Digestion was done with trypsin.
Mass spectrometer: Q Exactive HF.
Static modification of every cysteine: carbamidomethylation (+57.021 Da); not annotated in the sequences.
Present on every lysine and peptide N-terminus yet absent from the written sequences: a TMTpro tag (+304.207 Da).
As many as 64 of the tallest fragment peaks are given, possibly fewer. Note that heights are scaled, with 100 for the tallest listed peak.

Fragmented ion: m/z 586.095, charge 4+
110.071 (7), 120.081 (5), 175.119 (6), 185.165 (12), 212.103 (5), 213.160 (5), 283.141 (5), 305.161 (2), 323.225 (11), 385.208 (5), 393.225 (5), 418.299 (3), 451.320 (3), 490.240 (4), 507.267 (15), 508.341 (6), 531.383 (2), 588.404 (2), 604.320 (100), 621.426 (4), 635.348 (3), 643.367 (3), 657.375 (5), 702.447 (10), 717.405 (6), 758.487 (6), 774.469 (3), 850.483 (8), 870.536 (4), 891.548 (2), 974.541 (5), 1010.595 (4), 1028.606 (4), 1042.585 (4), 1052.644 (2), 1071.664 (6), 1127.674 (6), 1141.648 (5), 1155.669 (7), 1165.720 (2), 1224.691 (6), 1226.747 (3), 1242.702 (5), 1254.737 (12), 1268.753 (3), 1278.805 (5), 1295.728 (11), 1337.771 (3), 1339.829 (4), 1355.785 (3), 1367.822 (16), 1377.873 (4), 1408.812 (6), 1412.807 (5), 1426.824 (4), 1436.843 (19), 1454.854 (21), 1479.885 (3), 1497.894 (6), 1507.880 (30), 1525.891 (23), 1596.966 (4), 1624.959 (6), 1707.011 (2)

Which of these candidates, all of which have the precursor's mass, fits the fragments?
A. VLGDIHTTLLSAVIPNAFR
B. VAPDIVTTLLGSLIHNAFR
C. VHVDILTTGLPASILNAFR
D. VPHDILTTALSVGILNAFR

Option A, VLGDIHTTLLSAVIPNAFR. Matched b and y ions by option: 13 for A, 4 for B, 4 for C and 4 for D.

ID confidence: firm, 98%
Assigned peaks:
110.071 imm H
120.081 imm F
175.119 y1
185.165 internal-VI-CO
212.103 internal-PN
213.160 internal-VI
283.141 internal-PNA
305.161 y2-NH3
393.225 y3
490.240 y4-NH3
507.267 y4
604.320 y5
717.405 y6
974.541 y9
1010.595 b17++
1141.648 b8
1226.747 a9
1254.737 b9
1339.829 a10
1367.822 b10
1436.843 b11-H2O
1454.854 b11
1497.894 a12
1507.880 b12-H2O
1525.891 b12
1596.966 a13
1624.959 b13